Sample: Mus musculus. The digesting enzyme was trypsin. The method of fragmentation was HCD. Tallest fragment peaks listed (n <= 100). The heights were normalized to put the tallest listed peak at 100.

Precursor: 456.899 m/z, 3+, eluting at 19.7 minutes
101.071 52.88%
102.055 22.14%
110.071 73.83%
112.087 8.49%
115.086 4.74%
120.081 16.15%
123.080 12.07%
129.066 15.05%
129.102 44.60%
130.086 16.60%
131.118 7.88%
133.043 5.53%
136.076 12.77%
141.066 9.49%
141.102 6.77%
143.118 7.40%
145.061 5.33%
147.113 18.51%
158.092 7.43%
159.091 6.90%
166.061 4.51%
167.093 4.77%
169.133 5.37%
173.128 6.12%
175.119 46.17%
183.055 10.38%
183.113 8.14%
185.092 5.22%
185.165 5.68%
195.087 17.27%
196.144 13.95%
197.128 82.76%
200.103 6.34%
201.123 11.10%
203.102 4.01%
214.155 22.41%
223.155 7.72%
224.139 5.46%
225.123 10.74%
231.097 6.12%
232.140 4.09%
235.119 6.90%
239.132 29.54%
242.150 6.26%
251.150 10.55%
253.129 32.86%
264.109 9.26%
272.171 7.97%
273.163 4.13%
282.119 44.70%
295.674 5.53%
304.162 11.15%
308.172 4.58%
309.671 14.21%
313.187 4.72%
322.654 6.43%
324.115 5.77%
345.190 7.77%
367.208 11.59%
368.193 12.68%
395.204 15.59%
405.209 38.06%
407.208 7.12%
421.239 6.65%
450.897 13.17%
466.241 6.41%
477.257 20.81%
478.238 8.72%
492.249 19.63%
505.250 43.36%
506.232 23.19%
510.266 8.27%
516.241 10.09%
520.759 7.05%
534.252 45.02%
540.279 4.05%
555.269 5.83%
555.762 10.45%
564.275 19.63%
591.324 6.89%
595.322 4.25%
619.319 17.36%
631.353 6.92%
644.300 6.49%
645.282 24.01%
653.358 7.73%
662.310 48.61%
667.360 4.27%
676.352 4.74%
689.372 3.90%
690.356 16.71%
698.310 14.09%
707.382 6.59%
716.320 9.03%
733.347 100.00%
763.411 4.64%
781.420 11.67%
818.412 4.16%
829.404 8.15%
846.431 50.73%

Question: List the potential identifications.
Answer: QLSGHLAQETER (0.99)

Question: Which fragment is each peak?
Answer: 101.071 a1+, 102.055 imm(E), 110.071 imm(H), 112.087 imm(R-NH3), 145.061 SG internal, 158.092 y1-NH3+, 167.093 GH-CO internal, 173.128 LS-CO internal, 175.119 y1+, 183.113 LS-H2O internal, 195.087 GH internal, 200.103 AQ internal, 201.123 LS internal, 203.102 ET-CO internal, 214.155 a2+, 223.155 HL-CO internal, 224.139 b2-H2O+, 225.123 b2-NH3+, 231.097 ET internal, 242.150 b2+, 251.150 HL internal, 253.129 b5-H2O++, 264.109 SGH-H2O internal, 282.119 SGH internal, 304.162 y2+, 308.172 GHL internal, 309.671 b6-H2O++, 313.187 LAQ internal, 322.654 y5-H2O++, 345.190 b7-H2O++, 368.193 b4-H2O+, 395.204 LSGH internal, 405.209 y3+, 450.897 parent-H2O+++, 492.249 y8++, 505.250 b5-H2O+, 506.232 b5-NH3+, 516.241 y4-H2O+, 520.759 y9++, 534.252 y4+, 555.269 y10-H2O++, 555.762 y10-NH3++, 564.275 y10++, 619.319 b6-NH3+, 644.300 y5-H2O+, 645.282 y5-NH3+, 662.310 y5+, 689.372 b7-H2O+, 690.356 b7-NH3+, 707.382 b7+, 716.320 y6-NH3+, 733.347 y6+, 818.412 b8-NH3+, 829.404 y7-NH3+, 846.431 y7+

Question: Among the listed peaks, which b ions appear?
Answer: b2 and b7.

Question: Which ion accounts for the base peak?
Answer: For m/z 733.347, the assignment is y6+: the last 6 residues (AQETER), charge 1+.

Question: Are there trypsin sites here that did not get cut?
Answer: There are none.